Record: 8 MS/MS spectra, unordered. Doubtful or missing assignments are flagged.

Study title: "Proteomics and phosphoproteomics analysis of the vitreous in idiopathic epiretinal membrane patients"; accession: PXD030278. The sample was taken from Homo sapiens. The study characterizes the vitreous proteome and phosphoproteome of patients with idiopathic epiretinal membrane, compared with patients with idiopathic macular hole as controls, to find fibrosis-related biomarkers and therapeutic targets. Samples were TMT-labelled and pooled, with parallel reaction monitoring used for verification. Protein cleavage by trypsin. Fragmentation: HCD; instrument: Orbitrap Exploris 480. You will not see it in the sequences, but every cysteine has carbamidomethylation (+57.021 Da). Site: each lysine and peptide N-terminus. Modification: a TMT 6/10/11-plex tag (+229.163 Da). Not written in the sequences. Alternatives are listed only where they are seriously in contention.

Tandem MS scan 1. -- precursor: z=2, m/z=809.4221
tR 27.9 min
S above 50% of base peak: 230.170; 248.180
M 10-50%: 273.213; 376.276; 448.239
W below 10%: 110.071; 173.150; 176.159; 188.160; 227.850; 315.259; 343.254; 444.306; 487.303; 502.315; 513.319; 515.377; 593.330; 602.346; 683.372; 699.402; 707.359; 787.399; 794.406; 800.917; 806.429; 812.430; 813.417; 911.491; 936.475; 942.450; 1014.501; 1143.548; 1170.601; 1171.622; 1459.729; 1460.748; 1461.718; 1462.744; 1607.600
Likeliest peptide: W(+31.99)STAVEFCK (90%)
Share of listed intensity explained: 33% | Species: Homo sapiens | Neutral mass: 1616.830 Da
Fragment assignments: 230.170 -> intact tag | 376.276 -> y_1 | 448.239 -> b_1 | 683.372 -> y_3 | 707.359 -> b_4 | 794.406 -> y_4-H2O | 800.917 -> parent-NH3++ | 806.429 -> b_5 | 812.430 -> y_4 | 911.491 -> y_5 | 1170.601 -> y_8

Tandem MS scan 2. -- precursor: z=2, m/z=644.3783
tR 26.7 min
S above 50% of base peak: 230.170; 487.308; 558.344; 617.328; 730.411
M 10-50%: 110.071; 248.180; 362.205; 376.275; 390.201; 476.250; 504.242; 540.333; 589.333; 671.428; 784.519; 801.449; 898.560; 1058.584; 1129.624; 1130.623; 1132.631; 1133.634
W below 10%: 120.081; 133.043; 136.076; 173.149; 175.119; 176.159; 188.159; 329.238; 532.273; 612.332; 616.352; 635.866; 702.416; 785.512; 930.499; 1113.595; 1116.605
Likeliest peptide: CNLLAE(-18.01)K (90%)
Share of listed intensity explained: 67% | Neutral mass: 1286.742 Da
Fragment assignments: 133.043 -> imm C(cam) | 230.170 -> intact tag | 362.205 -> a_1 | 376.275 -> y_1 | 390.201 -> b_1 | 476.250 -> a_2 | 487.308 -> y_2 | 504.242 -> b_2 | 540.333 -> y_3-H2O | 558.344 -> y_3 | 589.333 -> a_3 | 617.328 -> b_3 | 635.866 -> parent-NH3++ | 671.428 -> y_4 | 702.416 -> a_4 | 730.411 -> b_4 | 784.519 -> y_5 | 801.449 -> b_5 | 898.560 -> y_6

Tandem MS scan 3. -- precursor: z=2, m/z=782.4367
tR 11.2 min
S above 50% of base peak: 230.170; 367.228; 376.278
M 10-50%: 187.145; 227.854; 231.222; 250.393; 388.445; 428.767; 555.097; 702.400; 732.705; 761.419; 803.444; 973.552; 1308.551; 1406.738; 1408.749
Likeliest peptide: HSHGITYYK (99%)
Share of listed intensity explained: 53% | Species: Homo sapiens | Neutral mass: 1562.859 Da
Fragment assignments: 230.170 -> intact tag | 367.228 -> b_1 | 376.278 -> y_1 | 702.400 -> y_3 | 761.419 -> b_5 | 803.444 -> y_4 | 973.552 -> y_6

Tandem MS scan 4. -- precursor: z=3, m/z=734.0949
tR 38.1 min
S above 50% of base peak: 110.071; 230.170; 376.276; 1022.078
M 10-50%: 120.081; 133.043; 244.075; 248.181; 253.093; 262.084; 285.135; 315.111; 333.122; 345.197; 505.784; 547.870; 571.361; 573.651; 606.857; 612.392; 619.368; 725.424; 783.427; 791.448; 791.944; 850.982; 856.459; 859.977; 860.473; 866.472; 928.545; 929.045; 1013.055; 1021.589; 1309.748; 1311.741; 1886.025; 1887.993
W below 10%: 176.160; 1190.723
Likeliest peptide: DLLFKDSAHGFLK plus a sodium ion in place of a proton (+21.982 Da), site not determined (40%)
Neutral mass: 2199.263 Da
Fragment assignments: 110.071 -> imm H | 120.081 -> imm F | 230.170 -> intact tag | 345.197 -> b_1 | 376.276 -> y_1 | 571.361 -> b_3 | 606.857 -> b_6++ | 619.368 -> y_12+++ | 856.459 -> b_11++ | 928.545 -> y_12++ | 929.045 -> y_12++ iso1

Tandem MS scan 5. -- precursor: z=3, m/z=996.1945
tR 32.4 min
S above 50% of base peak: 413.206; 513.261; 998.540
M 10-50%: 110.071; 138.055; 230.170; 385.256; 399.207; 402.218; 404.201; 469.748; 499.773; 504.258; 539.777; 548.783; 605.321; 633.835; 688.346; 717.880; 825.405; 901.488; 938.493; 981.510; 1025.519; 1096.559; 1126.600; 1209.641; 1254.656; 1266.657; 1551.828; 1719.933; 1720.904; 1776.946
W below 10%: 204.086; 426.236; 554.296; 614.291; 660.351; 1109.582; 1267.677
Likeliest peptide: GDQGTHLSALGPAPSLQQPPYQQPLR picked at isotope +1 (99%)
Share of listed intensity explained: 91% | Species: Homo sapiens | Neutral mass: 2985.562 Da (M+1 peak)
Fragment assignments: 110.071 -> imm H | 230.170 -> intact tag | 385.256 -> y_3 | 402.218 -> b_2 | 404.201 -> b_6-H2O++ | 413.206 -> b_6++ | 426.236 -> internal PSLQ | 469.748 -> b_7++ | 499.773 -> y_8++ | 504.258 -> b_8-H2O++ | 513.261 -> b_8++ | 539.777 -> b_9-H2O++ | 548.783 -> b_9++ | 554.296 -> internal PSLQQ | 605.321 -> b_10++ | 614.291 -> internal PPYQQ | 633.835 -> b_11++ | 660.351 -> a_5 | 688.346 -> b_5 | 717.880 -> b_13++ | 825.405 -> b_6 | 901.488 -> y_7 | 938.493 -> b_7 | 981.510 -> y_8-NH3 | 998.540 -> y_8 | 1025.519 -> b_8 | 1096.559 -> b_9 | 1109.582 -> y_9-NH3 | 1126.600 -> y_9 | 1209.641 -> b_10 | 1254.656 -> y_10 | 1266.657 -> b_11 | 1551.828 -> y_13 | 1776.946 -> y_16

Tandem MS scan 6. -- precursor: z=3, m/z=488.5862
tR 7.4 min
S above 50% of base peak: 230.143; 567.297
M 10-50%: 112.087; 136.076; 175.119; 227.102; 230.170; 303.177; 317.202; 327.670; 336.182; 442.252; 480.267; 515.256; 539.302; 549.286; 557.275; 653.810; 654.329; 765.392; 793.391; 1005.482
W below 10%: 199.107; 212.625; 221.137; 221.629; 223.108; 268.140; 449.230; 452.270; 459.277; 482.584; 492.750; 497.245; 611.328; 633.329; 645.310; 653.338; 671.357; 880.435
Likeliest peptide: SYSPEPDQRR (99%)
Share of listed intensity explained: 85% | Species: Homo sapiens | Neutral mass: 1462.737 Da
Fragment assignments: 112.087 -> imm R-NH3 | 136.076 -> imm Y | 175.119 -> y_1 | 199.107 -> internal PE-CO | 221.629 -> y_3-NH3++ | 227.102 -> internal PE | 230.143 -> y_3++ | 230.170 -> intact tag | 317.202 -> b_1 | 327.670 -> y_5-NH3++ | 336.182 -> y_5++ | 442.252 -> y_3-NH3 | 449.230 -> y_7++ | 452.270 -> a_2 | 459.277 -> y_3 | 480.267 -> b_2 | 482.584 -> parent-H2O+++ | 492.750 -> y_8++ | 497.245 -> internal PDQR | 539.302 -> a_3 | 549.286 -> b_3-H2O | 557.275 -> y_4-NH3 | 567.297 -> b_3 | 654.329 -> y_5-NH3 | 671.357 -> y_5 | 765.392 -> a_5 | 793.391 -> b_5

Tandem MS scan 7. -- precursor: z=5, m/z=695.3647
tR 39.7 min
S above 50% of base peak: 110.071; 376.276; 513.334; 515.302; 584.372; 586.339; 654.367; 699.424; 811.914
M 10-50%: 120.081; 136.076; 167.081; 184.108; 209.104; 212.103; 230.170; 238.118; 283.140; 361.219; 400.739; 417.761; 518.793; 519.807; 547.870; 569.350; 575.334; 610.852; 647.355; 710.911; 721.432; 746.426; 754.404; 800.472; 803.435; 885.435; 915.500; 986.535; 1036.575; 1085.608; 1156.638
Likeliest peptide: VADALTN(+0.98)AVAHVDDM(+15.99)PNALSALSDLHAHK picked at isotope +1 (85%)
Share of listed intensity explained: 88% | Species: Homo sapiens | Neutral mass: 3471.787 Da (M+1 peak)
Fragment assignments: 110.071 -> imm H | 184.108 -> internal PN-CO | 209.104 -> internal AH | 212.103 -> internal PN | 230.170 -> intact tag | 283.140 -> internal PNA | 361.219 -> y_4++ | 376.276 -> y_1 | 417.761 -> y_5++ | 513.334 -> y_2 | 515.302 -> b_3 | 518.793 -> y_7++ | 575.334 -> y_8++ | 584.372 -> y_3 | 586.339 -> b_4 | 610.852 -> y_9++ | 647.355 -> b_11++ | 654.367 -> y_10++ | 699.424 -> b_5 | 710.911 -> y_11++ | 721.432 -> y_4 | 746.426 -> y_12++ | 754.404 -> b_13++ | 800.472 -> b_6 | 811.914 -> b_14++ | 885.435 -> b_15++ | 915.500 -> b_7 | 986.535 -> b_8 | 1036.575 -> y_7 | 1085.608 -> b_9 | 1156.638 -> b_10

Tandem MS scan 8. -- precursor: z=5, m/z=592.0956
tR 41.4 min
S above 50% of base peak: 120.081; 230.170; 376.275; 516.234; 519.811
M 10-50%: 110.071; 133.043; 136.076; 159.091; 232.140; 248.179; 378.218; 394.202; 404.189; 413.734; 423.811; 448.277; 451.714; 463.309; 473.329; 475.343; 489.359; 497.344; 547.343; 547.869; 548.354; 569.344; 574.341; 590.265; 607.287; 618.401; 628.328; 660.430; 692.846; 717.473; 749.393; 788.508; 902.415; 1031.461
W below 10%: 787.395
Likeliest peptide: HSGFEDELSEVLENQSSQAELK with a sodium ion in place of a proton (+21.982 Da); the site is not settled (40%)
Neutral mass: 2955.442 Da
Fragment assignments: 110.071 -> imm H | 120.081 -> imm F | 230.170 -> intact tag | 376.275 -> y_1 | 394.202 -> b_5++ | 451.714 -> b_6++ | 489.359 -> y_2 | 516.234 -> b_7++ | 607.287 -> b_9-H2O++ | 618.401 -> y_3 | 692.846 -> y_10++ | 749.393 -> y_11++ | 787.395 -> b_5 | 902.415 -> b_6 | 1031.461 -> b_7